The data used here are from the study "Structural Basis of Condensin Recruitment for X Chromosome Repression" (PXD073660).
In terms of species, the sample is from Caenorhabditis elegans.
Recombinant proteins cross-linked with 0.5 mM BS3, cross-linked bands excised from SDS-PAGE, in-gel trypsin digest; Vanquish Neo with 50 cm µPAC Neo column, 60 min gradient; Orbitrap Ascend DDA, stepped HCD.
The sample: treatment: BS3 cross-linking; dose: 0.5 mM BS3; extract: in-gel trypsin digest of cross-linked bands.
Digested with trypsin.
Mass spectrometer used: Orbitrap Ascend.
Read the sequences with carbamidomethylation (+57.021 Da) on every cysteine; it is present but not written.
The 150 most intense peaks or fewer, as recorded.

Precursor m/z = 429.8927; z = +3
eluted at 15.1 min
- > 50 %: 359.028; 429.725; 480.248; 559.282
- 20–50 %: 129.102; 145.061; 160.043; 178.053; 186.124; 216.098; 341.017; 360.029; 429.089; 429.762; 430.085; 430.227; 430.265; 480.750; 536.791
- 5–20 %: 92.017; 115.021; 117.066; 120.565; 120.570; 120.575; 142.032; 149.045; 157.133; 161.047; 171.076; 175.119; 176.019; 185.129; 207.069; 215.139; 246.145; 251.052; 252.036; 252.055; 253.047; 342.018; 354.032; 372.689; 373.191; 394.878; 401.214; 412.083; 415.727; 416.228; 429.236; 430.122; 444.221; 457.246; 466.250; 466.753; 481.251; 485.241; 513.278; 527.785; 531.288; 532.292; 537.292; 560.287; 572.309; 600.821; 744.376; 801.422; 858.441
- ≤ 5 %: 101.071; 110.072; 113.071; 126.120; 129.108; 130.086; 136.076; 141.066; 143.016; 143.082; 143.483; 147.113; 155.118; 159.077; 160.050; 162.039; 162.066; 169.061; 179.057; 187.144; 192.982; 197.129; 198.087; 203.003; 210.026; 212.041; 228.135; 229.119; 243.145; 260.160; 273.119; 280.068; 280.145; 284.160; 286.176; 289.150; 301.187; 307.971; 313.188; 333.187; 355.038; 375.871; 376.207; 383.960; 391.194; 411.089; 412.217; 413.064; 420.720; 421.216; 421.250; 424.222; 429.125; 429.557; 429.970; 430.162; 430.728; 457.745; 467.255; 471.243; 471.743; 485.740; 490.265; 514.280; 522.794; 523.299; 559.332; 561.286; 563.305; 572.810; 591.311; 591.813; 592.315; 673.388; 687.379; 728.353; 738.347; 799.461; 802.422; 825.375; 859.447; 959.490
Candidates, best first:
1. SGALTGGGKPT[+27.9949]TGR (confidence 80%)
2. SGALTGGGKPTT[+27.9949]GR (confidence 10%)
From protein: Chromosome condensation protein dpy-27 (dpy-27, P48996)
Protein's organism: Caenorhabditis elegans
Peak labels (first sequence):
* 117.066 = a2
* 145.061 = b2
* 175.119 = y1
* 198.087 = b3-H2O
* 216.098 = b3
* 243.145 = int GGK
* 273.119 = int TGGG
* 280.145 = y5++
* 286.176 = int ALT
* 333.187 = y3
* 401.214 = y8++
* 412.217 = b5-H2O
* 420.720 = y9-H2O++
* 424.222 = precursor-NH3+++
* 444.221 = y4-H2O
* 471.243 = y10-H2O++
* 471.743 = y10-H2O++ isotope
* 480.248 = y10++
* 480.750 = y10++ isotope
* 481.251 = y10++ 2nd isotope
* 527.785 = y11-H2O++
* 536.791 = y11++
* 537.292 = y11++ isotope
* 559.282 = y5
* 560.287 = y5 isotope
* 561.286 = y5 2nd isotope
* 563.305 = y12-H2O++
* 572.309 = y12++
* 572.810 = y12++ isotope
* 591.813 = y13-H2O++
* 592.315 = y13-H2O++ isotope
* 600.821 = y13++
* 687.379 = y6
* 801.422 = y8
* 802.422 = y8 isotope
* 858.441 = y9
* 859.447 = y9 isotope
* 959.490 = y10